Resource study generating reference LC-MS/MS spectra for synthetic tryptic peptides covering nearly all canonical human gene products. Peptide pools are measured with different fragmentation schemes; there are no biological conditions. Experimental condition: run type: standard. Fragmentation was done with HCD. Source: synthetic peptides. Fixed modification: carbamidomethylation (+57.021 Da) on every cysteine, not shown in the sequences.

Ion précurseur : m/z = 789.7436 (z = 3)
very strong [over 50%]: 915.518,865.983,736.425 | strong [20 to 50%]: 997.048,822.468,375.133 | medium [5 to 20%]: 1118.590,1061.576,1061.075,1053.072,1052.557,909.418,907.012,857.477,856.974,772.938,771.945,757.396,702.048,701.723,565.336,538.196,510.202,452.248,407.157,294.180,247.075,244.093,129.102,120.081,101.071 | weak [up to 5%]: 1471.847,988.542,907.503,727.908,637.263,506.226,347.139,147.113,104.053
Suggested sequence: MDQYVSTAPPRFPIAQLGTFK
Confidence: very strong
Mods: none | Precursor neutral mass: 2366.209 Da | Order not fixed by the main ion series: P9-Q16, G18-T19
Explained peaks: 147.11 is y1, 294.18 is y2, 452.25 is y4, 565.34 is y5, 1471.85 is y13, 736.43 is y13^2, 771.95 is y14^2, 822.47 is y15^2, 865.98 is y16^2, 915.52 is y17^2, 997.05 is y18^2, 1061.08 is y19^2, 1118.59 is y20^2, 247.08 is b2, 375.13 is b3, 538.20 is b4, 637.26 is b5, 129.10 is y1-18, 727.91 is y13-17^2, 856.97 is y16-18^2, 857.48 is y16-17^2, 907.01 is y17-17^2, 988.54 is y18-17^2, 1052.56 is y19-17^2, 347.14 is a3, 510.20 is a4, 244.09 is internal DQ, 407.16 is internal DQY, 506.23 is internal DQYV, 101.07 is Q immonium, 104.05 is M immonium, 120.08 is F immonium, 1061.58 is y19^2+i